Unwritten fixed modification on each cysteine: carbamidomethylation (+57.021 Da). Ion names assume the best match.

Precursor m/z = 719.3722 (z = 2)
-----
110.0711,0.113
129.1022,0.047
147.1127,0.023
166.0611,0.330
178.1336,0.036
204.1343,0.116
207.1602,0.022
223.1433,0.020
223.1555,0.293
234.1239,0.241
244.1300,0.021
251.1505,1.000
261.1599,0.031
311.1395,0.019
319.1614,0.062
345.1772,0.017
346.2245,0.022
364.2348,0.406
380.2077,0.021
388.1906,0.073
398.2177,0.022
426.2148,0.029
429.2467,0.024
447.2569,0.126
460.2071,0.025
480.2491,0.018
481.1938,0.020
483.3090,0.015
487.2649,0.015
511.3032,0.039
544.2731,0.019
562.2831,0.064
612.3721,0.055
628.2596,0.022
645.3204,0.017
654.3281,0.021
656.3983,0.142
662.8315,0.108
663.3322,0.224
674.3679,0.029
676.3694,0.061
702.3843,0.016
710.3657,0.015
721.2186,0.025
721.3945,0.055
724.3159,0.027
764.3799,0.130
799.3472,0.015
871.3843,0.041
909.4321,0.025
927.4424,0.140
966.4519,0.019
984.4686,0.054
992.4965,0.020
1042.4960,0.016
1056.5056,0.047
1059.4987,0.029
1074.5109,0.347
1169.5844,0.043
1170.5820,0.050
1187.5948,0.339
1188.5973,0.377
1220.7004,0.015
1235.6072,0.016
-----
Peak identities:
  147.1127 y1 +K
  204.1343 y2 +G
  319.1614 y3 +D
  447.2569 y4 +K
  562.2831 y5 +D
  663.3322 y6 +T
  764.3799 y7 +T
  927.4424 y8 +Y
  1074.5109 y9 +F
  1187.5948 y10 +I
  662.8315 y11²⁺ +H
  251.1505 b2 +IH
  364.2348 b3 +I
  511.3032 b4 +F
  674.3679 b5 +Y
  129.1022 y1-H2O
  429.2467 y4-H2O
  544.2731 y5-H2O
  645.3204 y6-H2O
  909.4321 y8-H2O
  1056.5056 y9-H2O
  1169.5844 y10-H2O
  346.2245 b3-H2O
  223.1555 a2
  483.3090 a4
  710.3657 p-H2O²⁺
  244.1300 int DK
  261.1599 int IF
  311.1395 int FY
  345.1772 int TDK
  398.2177 int HIF
  460.2071 int TDKD
  481.1938 int YTTD
  110.0711 imm(H)
  1170.5820 y10-H2O M+1
  1188.5973 y10 M+1
Assignment: IHIFYTTDKDGK 99%
Elemental formula: C66H100N16O20

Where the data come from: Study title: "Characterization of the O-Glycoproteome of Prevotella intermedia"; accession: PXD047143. Organism: Prevotella intermedia ATCC 25611 = DSM 20706. Recorded for this sample: strain: ATCC 25611. Proteolysis was carried out with trypsin. Spectra were acquired on Orbitrap Fusion Lumos.